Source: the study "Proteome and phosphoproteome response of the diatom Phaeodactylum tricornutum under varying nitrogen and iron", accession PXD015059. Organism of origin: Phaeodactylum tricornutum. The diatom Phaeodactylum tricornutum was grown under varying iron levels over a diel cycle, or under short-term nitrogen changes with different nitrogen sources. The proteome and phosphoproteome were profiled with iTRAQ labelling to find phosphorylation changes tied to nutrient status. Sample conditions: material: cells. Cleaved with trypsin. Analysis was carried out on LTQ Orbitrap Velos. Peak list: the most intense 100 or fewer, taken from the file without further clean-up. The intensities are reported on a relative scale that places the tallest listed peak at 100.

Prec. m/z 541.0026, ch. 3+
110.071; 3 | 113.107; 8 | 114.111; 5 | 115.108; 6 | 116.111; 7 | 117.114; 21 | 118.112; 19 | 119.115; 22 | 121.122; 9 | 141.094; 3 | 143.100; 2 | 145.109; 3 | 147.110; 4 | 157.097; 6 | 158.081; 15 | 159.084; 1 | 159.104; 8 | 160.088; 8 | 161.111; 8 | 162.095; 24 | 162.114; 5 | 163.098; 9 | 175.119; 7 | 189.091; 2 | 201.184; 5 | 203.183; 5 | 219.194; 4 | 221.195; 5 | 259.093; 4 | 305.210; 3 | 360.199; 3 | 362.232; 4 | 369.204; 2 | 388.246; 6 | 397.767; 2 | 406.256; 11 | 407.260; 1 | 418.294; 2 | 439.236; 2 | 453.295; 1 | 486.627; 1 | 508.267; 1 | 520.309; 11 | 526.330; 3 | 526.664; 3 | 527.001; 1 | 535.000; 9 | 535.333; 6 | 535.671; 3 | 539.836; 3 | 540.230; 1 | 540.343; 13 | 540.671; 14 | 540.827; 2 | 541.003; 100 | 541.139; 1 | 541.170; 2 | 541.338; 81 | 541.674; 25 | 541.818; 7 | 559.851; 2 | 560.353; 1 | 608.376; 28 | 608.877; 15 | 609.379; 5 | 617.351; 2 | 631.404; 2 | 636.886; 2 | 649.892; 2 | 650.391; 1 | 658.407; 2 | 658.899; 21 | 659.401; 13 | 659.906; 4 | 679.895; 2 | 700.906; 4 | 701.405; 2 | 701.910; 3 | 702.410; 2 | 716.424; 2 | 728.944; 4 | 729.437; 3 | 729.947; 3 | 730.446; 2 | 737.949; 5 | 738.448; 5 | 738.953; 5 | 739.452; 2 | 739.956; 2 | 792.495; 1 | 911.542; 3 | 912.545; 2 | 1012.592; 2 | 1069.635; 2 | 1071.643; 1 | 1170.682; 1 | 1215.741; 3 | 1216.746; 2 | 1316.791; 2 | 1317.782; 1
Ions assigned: 113.107 = tag reporter, 114.111 = tag reporter, 115.108 = tag reporter, 116.111 = tag reporter, 117.114 = tag reporter, 118.112 = tag reporter, 119.115 = tag reporter, 121.122 = tag reporter, 175.119 = y1, 305.210 = intact tag, 360.199 = y3, 388.246 = y4-NH3++, 406.256 = b1, 407.260 = b1 13C, 453.295 = y5++, 535.000 = p-H2O+++, 535.333 = p-H2O+++ 13C, 535.671 = p-H2O+++ 13C2, 541.003 = p+++, 541.338 = p+++ 13C, 541.674 = p+++ 13C2, 559.851 = y8++, 560.353 = y8++ 13C, 608.376 = y9++, 608.877 = y9++ 13C, 609.379 = y9++ 13C2, 617.351 = b4, 631.404 = b7++, 716.424 = b5, 792.495 = y4, 1215.741 = y9, 1216.746 = y9 13C
Candidate: [+304.2054]-TPGGVLK[+304.2054]GQR
Confidence: 99%
Modified residues: an iTRAQ 8-plex tag on the N-terminus and an iTRAQ 8-plex tag on K7
Molecular formula: C57[13C]14H125N21[15N]2O19
Monoisotopic mass: 1619.9932 Da
Error: -4.5 ppm
Bonds covered: 7 of 9
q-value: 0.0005
From protein: 60S ribosomal protein L34 (PTTT1_LOCUS48742, A0A8J9SEQ3)
Position in protein: 27-36
Species: Phaeodactylum tricornutum